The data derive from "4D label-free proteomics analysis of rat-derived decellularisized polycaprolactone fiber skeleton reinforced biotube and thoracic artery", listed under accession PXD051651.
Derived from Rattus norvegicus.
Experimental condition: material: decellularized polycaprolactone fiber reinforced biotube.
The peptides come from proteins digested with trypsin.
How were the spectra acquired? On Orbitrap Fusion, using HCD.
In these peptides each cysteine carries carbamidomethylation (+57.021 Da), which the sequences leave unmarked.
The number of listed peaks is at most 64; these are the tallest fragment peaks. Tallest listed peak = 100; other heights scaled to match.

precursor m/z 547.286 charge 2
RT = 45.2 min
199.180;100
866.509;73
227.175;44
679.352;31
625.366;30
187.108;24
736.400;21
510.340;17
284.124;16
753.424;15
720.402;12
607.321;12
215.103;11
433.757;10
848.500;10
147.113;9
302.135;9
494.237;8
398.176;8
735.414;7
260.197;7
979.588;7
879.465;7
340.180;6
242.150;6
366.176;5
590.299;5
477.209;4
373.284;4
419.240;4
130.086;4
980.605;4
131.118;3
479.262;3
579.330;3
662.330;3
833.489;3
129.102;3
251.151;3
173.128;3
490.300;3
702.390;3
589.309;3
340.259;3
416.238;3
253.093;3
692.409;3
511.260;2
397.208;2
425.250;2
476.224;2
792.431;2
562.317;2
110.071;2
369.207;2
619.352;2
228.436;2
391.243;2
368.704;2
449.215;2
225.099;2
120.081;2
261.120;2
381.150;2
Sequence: DVSLPALHQN
Assignment confidence: confident
Runners-up: none in contention
Formula: C47H76N14O16; Calculated mass: 1092.5564 Da; Matched intensity: 23%; Backbone bonds with an ion: 6 of 9; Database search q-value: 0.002; Observed mass: 1092.557 Da; Residues whose order the peaks leave open: D1-V2, P5-A6, Q9-N10
Fragment matches:
110.071,Imm-H
187.108,a2
215.103,b2
261.120,y2
284.124,b3-H2O
302.135,b3
340.180,y6^2
381.150,y3-NH3
397.208,b4-H2O
398.176,y3
419.240,internal PALH
494.237,y4-NH3
511.260,y4
662.330,y6-NH3
679.352,y6
792.431,y7
879.465,y8